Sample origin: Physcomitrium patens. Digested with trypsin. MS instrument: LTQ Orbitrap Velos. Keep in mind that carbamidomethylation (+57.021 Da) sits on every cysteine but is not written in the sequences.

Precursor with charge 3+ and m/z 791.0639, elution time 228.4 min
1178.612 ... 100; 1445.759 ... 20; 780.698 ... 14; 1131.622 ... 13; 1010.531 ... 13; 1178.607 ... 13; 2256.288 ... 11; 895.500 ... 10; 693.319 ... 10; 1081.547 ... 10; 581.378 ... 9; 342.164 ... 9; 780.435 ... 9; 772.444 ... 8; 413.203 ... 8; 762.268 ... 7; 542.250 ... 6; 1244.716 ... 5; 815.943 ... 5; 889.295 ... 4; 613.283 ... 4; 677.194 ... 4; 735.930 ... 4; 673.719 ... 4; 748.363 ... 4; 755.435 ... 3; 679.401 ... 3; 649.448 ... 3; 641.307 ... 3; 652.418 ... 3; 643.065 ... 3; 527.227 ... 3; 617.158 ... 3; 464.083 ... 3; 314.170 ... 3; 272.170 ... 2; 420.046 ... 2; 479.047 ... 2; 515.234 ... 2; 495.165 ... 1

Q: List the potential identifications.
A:
#1 [+42.0106]-ADIAEAEPSPGLPADNEAPVLPR	99%

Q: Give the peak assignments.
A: 272.170 y2 | 581.378 y5 | 652.418 y6 | 895.500 y8 | 1010.531 y9 | 1081.547 y10 | 1178.612 y11 | 1445.759 y14 | 342.164 b3 | 413.203 b4 | 542.250 b5 | 613.283 b6 | 314.170 a3